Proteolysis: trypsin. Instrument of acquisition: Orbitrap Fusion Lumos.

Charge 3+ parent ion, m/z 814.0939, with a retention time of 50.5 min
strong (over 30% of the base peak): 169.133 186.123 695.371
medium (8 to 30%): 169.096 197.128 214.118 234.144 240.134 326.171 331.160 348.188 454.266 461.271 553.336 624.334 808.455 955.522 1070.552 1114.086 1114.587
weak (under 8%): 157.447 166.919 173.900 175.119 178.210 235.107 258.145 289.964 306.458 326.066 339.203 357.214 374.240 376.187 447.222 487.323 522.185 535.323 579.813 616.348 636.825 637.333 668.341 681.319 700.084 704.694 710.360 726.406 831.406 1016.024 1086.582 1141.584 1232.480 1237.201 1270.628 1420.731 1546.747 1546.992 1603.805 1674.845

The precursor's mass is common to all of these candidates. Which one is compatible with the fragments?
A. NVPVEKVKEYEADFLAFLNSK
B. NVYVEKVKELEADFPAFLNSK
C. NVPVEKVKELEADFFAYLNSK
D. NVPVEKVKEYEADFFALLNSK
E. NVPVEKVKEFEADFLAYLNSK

Candidate E. Matches (b and y ions) = 8 for A, 5 for B, 10 for C, 8 for D and 15 for E.

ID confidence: near certain
Peak labels: 169.133 internal VP-CO, 186.123 a2, 197.128 internal VP, 214.118 b2, 234.144 y2, 235.107 internal AY, 240.134 internal EK-H2O, 258.145 internal EK, 326.171 internal PVE, 331.160 y3-NH3, 339.203 internal VEK-H2O, 348.188 y3, 357.214 internal VEK, 376.187 internal DFL, 447.222 internal ADFL, 454.266 internal PVEK, 461.271 y4, 553.336 internal PVEKV, 624.334 y5, 695.371 y6, 808.455 y7, 955.522 y8, 1016.024 y17^2, 1070.552 y9, 1114.086 y19^2, 1114.587 y19^2 13C, 1141.584 y10, 1270.628 y11, 1546.747 y13, 1674.845 y14